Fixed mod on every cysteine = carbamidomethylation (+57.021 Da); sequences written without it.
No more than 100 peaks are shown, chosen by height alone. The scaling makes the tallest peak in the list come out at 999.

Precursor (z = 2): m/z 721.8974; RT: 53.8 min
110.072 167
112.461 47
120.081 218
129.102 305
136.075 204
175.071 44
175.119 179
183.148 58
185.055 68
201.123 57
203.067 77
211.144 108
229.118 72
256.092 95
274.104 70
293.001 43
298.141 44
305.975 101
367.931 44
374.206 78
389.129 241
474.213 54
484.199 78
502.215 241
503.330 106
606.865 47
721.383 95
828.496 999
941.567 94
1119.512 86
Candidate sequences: {"DSADLLPLDSLKR": "high, 99%"}
Formula: C62H107N17O22 | Theoretical neutral mass: 1441.7777 Da | Precursor error: +1.8 ppm | Source protein: Nuclear receptor-interacting protein 2 (NRIP2, Q9BQI9) | Residues: 95-107 | Species: Homo sapiens | Stretches of unproven order: D1-S2, P7-D9, S10-K12
Marked peaks:
| m/z | ion |
|---|---|
| 828.496 | y7 |
| 502.215 | b5 |
| 389.129 | b4 |
| 175.119 | y1 |
| 211.144 | internal-LP |
| 503.330 | y4 |
| 256.092 | b3-H2O |
| 941.567 | y8 |
| 484.199 | b5-H2O |
| 203.067 | b2 |
| 229.118 | internal-DL |
| 274.104 | b3 |
| 185.055 | b2-H2O |
| 183.148 | internal-LP-CO |
| 201.123 | internal-SL |
| 175.071 | a2 |

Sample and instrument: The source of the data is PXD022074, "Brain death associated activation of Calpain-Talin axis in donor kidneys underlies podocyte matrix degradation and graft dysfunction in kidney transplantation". Sample organism: Homo sapiens. The sample: run type: fraction series; material: kidney cortex biopsy, pooled; fraction: gel slice 17. The proteins underwent trypsin digestion. The instrument was Q Exactive HF.